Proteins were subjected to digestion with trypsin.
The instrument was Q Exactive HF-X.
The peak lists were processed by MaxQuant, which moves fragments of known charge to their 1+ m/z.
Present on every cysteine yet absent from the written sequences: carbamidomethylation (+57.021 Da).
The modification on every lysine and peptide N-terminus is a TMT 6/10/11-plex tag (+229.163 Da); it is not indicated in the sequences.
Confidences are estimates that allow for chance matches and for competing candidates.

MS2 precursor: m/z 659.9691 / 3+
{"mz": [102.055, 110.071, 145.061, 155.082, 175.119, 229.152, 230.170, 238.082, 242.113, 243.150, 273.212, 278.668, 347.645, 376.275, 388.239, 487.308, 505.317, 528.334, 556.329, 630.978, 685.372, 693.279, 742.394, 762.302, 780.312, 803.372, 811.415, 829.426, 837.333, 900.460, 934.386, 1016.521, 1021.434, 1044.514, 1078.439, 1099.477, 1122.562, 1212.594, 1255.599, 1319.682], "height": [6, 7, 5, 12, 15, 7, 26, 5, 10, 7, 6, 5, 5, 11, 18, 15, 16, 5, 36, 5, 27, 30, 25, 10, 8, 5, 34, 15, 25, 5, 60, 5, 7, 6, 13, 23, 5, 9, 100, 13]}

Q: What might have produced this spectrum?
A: ASPAEGSAGSPGSPTCCR
Confidence in the match: confident
Runners-up: none found

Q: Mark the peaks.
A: y1 (175.119), y5 (693.279), y6 (780.312), y7 (837.333), y8 (934.386), y10 (1078.439), b2 (388.239), b4 (556.329), b5 (685.372), b6 (742.394), b7 (829.426), b8 (900.460), b10 (1044.514), y6-H2O (762.302), b7-H2O (811.415), a1 (273.212), a4 (528.334), a10 (1016.521), int(GS) (145.061), int(PG) (155.082), int(GSP) (242.113), imm. E (102.055), tag ion (230.170)

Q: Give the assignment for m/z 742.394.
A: The ion b6 gives the peak at m/z 742.394; it corresponds to the first 6 residues (ASPAEG), charge 1+.

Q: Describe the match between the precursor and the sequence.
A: theoretical_mz=659.9700; error=-1.4 ppm.

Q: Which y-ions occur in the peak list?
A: y1, y5, y6, y7, y8 and y10.